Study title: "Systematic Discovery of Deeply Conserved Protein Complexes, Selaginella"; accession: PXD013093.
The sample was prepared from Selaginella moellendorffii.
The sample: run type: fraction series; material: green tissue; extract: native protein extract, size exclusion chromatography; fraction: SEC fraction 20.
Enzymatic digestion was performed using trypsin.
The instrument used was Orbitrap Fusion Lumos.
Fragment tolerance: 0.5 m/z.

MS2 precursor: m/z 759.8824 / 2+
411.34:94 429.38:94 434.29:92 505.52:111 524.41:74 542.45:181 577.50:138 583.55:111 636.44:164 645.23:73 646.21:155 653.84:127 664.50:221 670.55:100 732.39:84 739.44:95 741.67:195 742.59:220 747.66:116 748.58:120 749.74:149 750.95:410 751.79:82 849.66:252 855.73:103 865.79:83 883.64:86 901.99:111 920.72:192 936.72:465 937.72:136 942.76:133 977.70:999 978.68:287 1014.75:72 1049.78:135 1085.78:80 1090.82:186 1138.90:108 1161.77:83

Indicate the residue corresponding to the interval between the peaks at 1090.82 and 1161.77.
A difference of 70.95 is observed; it matches alanine (A), residue mass 71.04.

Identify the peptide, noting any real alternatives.
* EVEAIGGNIMASATR (confidence 0.99)

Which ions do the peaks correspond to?
411.34  b_4-H2O
429.38  b_4
505.52  y_5
524.41  b_5-H2O
542.45  b_5
636.44  y_6
646.21  y_13++
742.59  a_8
749.74  y_7
750.95  parent-H2O++
883.64  b_9
920.72  y_9
977.70  y_10
978.68  y_10 isotope
1014.75  b_10
1085.78  b_11
1090.82  y_11
1161.77  y_12

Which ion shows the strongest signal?
mz=977.70; ion=y_10; description=the last 10 residues (GGNIMASATR), charge 1+

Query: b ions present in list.
b4, b5, b9, b10 and b11.

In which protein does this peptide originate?
Alpha-MPP (SELMODRAFT_183257, D8SW59), residues 142 to 156; the same sequence is also encoded elsewhere (other genes: 1).